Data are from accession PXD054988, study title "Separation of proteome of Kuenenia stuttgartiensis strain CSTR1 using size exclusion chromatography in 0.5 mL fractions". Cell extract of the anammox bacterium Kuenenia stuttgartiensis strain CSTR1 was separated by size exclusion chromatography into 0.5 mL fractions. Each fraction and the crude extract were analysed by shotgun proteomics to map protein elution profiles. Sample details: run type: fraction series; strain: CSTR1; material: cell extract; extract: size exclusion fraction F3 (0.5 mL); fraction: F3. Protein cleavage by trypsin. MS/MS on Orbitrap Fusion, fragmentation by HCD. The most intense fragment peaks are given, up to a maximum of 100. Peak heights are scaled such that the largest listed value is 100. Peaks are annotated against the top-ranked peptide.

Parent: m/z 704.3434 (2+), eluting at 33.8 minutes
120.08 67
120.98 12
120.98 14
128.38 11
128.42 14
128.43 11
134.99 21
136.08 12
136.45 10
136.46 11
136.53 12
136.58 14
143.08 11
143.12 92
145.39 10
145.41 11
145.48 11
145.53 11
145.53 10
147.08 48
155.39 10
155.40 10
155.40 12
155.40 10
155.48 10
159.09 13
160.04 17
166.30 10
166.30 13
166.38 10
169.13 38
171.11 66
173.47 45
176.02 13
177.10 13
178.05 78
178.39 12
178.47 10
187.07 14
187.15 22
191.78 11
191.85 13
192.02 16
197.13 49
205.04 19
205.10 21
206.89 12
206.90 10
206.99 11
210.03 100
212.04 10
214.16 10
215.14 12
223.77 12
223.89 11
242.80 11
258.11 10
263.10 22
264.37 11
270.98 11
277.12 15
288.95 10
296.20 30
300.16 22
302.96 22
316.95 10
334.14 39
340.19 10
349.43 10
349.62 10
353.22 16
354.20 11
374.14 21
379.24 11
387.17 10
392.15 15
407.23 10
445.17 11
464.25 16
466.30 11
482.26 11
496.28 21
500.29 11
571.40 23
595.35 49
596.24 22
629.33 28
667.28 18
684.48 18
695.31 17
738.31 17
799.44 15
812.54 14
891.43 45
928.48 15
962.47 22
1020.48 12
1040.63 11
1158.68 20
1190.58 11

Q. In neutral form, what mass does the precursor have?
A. Computed: 1406.672 Da. Method: (m/z − 1.00728) × 2.

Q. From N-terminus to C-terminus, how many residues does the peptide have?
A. The peptide is 14 residues long.

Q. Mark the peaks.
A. y2+ (147.08); b2+ (171.11); b3+ (300.16); b5+ (496.28); b6+ (595.35); b8+ (799.44); b9+ (928.48); b11+ (1190.58); y7-H2O+ (738.31); a2+ (143.12); int(DAA) (258.11); int(PVV) (296.20); int(GFE) (334.14); int(IEP) (340.19); int(PVVG) (353.22); int(EFD-H2O) (374.14); int(EFD) (392.15); int(PVVGF) (500.29); int(PVVGFE) (629.33); immonium F (120.08)

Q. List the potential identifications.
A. GIEPVVGFEFDAAG
Certainty: 99%